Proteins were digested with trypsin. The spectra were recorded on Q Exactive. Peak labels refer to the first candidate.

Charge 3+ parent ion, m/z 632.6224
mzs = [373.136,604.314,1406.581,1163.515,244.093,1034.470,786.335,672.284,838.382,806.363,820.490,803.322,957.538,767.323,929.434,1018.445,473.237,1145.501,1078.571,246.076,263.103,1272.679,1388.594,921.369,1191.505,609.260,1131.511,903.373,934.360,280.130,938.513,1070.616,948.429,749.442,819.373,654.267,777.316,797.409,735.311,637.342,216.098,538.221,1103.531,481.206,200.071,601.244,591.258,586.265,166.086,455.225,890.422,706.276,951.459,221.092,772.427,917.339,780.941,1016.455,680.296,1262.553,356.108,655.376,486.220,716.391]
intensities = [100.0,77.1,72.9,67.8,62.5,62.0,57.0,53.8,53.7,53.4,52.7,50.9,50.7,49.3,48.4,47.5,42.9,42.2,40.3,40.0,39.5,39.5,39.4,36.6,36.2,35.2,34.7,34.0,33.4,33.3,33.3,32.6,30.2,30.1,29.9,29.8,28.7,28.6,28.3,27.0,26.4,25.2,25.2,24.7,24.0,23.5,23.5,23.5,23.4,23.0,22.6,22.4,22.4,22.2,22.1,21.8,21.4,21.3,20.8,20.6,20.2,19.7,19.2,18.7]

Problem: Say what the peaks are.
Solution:
166.086  y1 +F
280.130  y2 +N
244.093  b2 +NE
373.136  b3 +E
486.220  b4 +L
601.244  b5 +D
672.284  b6 +A
803.322  b7 +M
934.360  b8 +M
1191.505  b10 +KE
1406.581  b13 +ASG
263.103  y2-NH3
473.237  y4-NH3
356.108  b3-NH3
654.267  b6-H2O
917.339  b8-NH3
1388.594  b13-H2O
216.098  a2
1163.515  a10
948.429  precursor++

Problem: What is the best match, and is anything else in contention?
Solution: NEELDAMMKEASGPINF (very strong)